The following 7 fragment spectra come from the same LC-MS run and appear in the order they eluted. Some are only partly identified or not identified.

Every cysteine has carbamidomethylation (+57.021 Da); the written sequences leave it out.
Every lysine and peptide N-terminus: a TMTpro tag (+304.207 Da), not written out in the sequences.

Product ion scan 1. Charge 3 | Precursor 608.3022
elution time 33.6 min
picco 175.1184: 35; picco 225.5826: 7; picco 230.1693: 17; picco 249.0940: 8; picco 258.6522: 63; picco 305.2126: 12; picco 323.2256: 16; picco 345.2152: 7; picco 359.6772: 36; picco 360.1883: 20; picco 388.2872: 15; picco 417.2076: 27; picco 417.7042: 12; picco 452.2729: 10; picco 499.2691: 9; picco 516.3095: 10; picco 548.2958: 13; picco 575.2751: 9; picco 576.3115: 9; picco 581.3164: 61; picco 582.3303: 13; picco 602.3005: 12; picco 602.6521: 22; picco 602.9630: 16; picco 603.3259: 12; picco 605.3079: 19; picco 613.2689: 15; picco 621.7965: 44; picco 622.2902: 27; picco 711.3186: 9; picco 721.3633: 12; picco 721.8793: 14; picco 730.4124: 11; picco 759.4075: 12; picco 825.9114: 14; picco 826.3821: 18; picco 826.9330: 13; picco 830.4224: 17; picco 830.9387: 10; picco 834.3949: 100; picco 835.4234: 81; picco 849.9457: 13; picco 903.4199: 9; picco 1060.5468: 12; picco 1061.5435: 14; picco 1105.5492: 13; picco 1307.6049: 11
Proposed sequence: FEPPQSDSDGQRR
P(correct): 90%
Chemical formula: C70[13C]7H120N22[15N]2O27
Interpreted peaks:
| m/z | ion |
|---|---|
| 258.6522 | y_4²⁺ |
| 581.3164 | b_2 |
| 621.7965 | y_11²⁺ |
| 359.6772 | y_6²⁺ |
| 175.1184 | y_1 |
| 1105.5492 | b_7 |
| 602.3005 | precursor-H2O³⁺ |
| 305.2126 | whole tag |
| 1307.6049 | b_9 |
| 516.3095 | y_4 |
| 499.2691 | y_4-NH3 |

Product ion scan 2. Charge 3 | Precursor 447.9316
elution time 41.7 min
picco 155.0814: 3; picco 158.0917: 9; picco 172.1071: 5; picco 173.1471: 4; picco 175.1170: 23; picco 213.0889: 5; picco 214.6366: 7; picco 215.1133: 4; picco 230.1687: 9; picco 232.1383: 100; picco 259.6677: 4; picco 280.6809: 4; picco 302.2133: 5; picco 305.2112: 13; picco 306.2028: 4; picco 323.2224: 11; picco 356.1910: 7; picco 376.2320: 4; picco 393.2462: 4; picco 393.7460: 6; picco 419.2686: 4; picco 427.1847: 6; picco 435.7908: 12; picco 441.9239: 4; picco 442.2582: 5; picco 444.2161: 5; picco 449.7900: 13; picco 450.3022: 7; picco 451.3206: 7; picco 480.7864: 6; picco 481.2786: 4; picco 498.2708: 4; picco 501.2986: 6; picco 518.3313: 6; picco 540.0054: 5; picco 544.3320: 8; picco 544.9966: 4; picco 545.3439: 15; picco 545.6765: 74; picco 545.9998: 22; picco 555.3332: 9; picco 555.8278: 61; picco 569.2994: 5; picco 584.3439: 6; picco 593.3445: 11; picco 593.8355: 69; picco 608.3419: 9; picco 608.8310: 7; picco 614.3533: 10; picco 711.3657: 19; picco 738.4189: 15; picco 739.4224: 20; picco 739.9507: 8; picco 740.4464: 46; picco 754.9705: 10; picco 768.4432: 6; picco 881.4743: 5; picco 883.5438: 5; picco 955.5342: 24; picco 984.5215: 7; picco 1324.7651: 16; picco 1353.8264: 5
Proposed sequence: RGIPGLPDGR
P(correct): 99%
Chemical formula: C52[13C]7H101N17[15N]2O16; Species: Homo sapiens
Interpreted peaks:
| m/z | ion |
|---|---|
| 232.1383 | y_2 |
| 555.8278 | b_8²⁺ |
| 175.1170 | y_1 |
| 711.3657 | y_7 |
| 449.7900 | b_6²⁺ |
| 305.2112 | whole tag |
| 158.0917 | y_1-NH3 |
| 356.1910 | y_7²⁺ |
| 518.3313 | b_2 |
| 584.3439 | b_9²⁺ |
| 501.2986 | b_2-NH3 |
| 427.1847 | y_4-NH3 |
| 881.4743 | y_9 |
| 442.2582 | precursor-NH3³⁺ |
| 444.2161 | y_4 |
| 215.1133 | y_2-NH3 |
| 259.6677 | b_2²⁺ |
| 441.9239 | precursor-H2O³⁺ |
| 393.2462 | b_5²⁺ |

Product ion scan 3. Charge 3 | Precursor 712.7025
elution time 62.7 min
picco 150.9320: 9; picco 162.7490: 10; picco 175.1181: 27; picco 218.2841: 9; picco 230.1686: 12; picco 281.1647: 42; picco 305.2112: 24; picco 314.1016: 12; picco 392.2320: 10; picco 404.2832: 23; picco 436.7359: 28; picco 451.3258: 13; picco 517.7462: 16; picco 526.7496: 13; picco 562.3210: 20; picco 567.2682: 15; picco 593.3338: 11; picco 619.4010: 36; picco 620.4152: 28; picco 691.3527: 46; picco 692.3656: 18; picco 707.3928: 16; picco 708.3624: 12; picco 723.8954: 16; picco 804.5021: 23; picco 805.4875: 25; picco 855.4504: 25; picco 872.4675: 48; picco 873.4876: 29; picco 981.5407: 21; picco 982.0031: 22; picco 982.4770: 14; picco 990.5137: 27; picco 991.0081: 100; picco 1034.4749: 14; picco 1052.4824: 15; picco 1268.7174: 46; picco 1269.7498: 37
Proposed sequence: GAEEMETVIPVDVMRR
P(correct): 90%
Chemical formula: C84[13C]7H155N23[15N]2O29S2
Interpreted peaks:
| m/z | ion |
|---|---|
| 872.4675 | y_7 |
| 691.3527 | b_4 |
| 281.1647 | y_4²⁺ |
| 436.7359 | y_7²⁺ |
| 175.1181 | y_1 |
| 855.4504 | y_7-NH3 |
| 305.2112 | whole tag |
| 562.3210 | b_3 |
| 1052.4824 | b_7 |
| 1034.4749 | b_7-H2O |
| 593.3338 | y_10²⁺ |

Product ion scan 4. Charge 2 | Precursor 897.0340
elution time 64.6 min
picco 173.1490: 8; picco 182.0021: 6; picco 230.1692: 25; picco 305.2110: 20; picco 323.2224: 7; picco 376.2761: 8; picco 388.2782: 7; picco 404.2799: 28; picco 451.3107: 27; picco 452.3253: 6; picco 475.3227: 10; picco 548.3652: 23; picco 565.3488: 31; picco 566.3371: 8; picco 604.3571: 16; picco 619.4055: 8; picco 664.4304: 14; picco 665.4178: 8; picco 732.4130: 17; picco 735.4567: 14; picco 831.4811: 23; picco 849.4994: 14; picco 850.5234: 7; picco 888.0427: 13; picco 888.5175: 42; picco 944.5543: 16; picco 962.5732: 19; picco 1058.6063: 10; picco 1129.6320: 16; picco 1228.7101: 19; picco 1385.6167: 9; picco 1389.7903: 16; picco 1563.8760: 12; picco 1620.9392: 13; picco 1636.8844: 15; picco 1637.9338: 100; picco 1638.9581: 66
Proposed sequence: VAEQVLNAVNK
P(correct): 99%
Chemical formula: C67[13C]14H139N17[15N]4O23; Species: Homo sapiens
Interpreted peaks:
| m/z | ion |
|---|---|
| 888.5175 | precursor-NH3²⁺ |
| 404.2799 | b_1 |
| 451.3107 | y_1 |
| 831.4811 | b_5 |
| 305.2110 | whole tag |
| 1228.7101 | b_9 |
| 732.4130 | b_4 |
| 944.5543 | b_6 |
| 1389.7903 | y_10 |
| 1129.6320 | b_8 |
| 604.3571 | b_3 |
| 735.4567 | y_4 |
| 664.4304 | y_3 |
| 849.4994 | y_5 |
| 1058.6063 | b_7 |

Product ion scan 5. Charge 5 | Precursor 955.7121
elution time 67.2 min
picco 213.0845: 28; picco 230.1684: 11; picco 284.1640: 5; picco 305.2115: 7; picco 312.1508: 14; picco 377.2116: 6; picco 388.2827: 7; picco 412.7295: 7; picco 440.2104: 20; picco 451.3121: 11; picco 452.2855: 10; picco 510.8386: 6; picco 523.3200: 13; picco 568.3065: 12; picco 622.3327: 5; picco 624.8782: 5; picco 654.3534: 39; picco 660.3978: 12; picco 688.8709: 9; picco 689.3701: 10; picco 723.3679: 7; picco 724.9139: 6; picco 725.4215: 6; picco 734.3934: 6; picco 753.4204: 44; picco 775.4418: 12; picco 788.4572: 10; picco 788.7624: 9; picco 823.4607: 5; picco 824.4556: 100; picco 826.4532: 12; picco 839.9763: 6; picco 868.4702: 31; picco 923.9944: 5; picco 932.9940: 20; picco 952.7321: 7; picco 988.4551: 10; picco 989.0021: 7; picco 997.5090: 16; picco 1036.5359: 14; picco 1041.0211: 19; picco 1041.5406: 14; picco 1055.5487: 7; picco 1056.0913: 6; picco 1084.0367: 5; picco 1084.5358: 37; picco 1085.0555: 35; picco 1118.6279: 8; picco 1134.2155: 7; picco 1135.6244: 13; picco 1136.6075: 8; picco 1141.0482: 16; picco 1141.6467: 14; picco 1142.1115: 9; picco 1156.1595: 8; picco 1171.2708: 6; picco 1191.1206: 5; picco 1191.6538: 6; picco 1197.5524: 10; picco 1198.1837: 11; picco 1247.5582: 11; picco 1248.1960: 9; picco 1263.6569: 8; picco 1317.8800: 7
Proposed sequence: FAMVAPDVQIEDGKGTILISSEEGETEANNHKK
P(correct): 99%
Chemical formula: C184[13C]28H345N45[15N]8O67S
Interpreted peaks:
| m/z | ion |
|---|---|
| 824.4556 | b_5 |
| 753.4204 | b_4 |
| 654.3534 | b_3 |
| 1084.5358 | y_14²⁺ |
| 868.4702 | y_10²⁺ |
| 213.0845 | PD internal |
| 440.2104 | PDVQ internal |
| 932.9940 | y_11²⁺ |
| 1041.0211 | y_13²⁺ |
| 997.5090 | y_12²⁺ |
| 312.1508 | PDV internal |
| 1036.5359 | b_7 |
| 523.3200 | b_2 |
| 660.3978 | y_6²⁺ |
| 775.4418 | y_8²⁺ |
| 451.3121 | y_1 |
| 452.2855 | b_1 |
| 1263.6569 | b_9 |
| 989.0021 | y_12-NH3²⁺ |
| 305.2115 | whole tag |
| 1055.5487 | b_14²⁺ |
| 723.3679 | y_14³⁺ |
| 839.9763 | y_9²⁺ |
| 725.4215 | a_4 |
| 510.8386 | y_3²⁺ |
| 734.3934 | EDGK internal |
| 724.9139 | y_7²⁺ |
| 1191.1206 | b_17²⁺ |
| 622.3327 | y_11³⁺ |
| 624.8782 | y_5²⁺ |
| 923.9944 | y_11-H2O²⁺ |

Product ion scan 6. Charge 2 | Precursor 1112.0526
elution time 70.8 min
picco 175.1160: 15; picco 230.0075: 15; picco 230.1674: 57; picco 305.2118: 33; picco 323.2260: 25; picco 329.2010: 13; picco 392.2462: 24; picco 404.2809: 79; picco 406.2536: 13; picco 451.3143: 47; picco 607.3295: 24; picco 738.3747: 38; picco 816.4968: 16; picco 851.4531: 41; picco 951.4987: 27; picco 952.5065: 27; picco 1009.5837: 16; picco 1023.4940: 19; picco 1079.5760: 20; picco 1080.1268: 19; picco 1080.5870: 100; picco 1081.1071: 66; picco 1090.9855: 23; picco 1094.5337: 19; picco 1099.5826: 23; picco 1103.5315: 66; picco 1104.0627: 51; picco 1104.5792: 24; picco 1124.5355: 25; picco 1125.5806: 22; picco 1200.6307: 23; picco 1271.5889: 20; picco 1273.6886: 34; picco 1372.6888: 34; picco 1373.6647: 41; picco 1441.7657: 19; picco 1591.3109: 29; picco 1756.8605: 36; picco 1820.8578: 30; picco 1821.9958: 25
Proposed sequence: SSQMITFTFANGGVATMR
P(correct): 90%
Chemical formula: C90[13C]7H156N24[15N]2O29S2; Species: Homo sapiens
Interpreted peaks:
| m/z | ion |
|---|---|
| 1103.5315 | precursor-NH3²⁺ |
| 851.4531 | b_5 |
| 738.3747 | b_4 |
| 1372.6888 | y_13 |
| 305.2118 | whole tag |
| 952.5065 | b_6 |
| 1124.5355 | y_11 |
| 392.2462 | b_1 |
| 607.3295 | b_3 |
| 1200.6307 | b_8 |
| 1099.5826 | b_7 |
| 1023.4940 | y_10 |
| 175.1160 | y_1 |

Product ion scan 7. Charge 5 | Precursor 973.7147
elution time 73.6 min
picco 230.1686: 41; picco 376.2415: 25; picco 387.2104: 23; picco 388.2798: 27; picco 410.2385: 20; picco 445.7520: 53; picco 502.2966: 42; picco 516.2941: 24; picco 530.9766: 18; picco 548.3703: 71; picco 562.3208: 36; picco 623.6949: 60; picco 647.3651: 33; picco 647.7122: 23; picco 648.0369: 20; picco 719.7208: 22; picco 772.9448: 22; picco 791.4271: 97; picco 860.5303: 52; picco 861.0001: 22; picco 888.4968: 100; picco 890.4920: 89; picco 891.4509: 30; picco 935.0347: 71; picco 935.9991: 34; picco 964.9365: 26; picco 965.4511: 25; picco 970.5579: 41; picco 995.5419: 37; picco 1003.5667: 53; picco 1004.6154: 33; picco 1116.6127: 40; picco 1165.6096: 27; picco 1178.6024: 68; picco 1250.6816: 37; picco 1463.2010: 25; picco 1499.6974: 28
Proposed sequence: AWTQVLLGQAEDKAEVDMDTDAPQVSHKPGGEPK
P(correct): 60%
Interpreted peaks:
| m/z | ion |
|---|---|
| 888.4968 | y_6 |
| 791.4271 | b_4 |
| 890.4920 | b_5 |
| 935.0347 | y_12²⁺ |
| 548.3703 | y_2 |
| 623.6949 | y_12³⁺ |
| 1003.5667 | b_6 |
| 970.5579 | y_13²⁺ |
| 1116.6127 | b_15-NH3²⁺ |
| 562.3208 | b_2 |
| 647.3651 | y_13³⁺ |
| 376.2415 | b_1 |
| 1463.2010 | b_21²⁺ |
| 772.9448 | y_9²⁺ |

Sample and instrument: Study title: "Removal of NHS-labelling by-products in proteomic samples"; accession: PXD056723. The study covers Homo sapiens and Bos taurus. Conditions of this sample: strain: Expi293; material: cell line tryptic peptides; treatment: Tris quench. Enzyme used for proteolysis: trypsin. How were the spectra acquired? On Orbitrap Ascend, using HCD.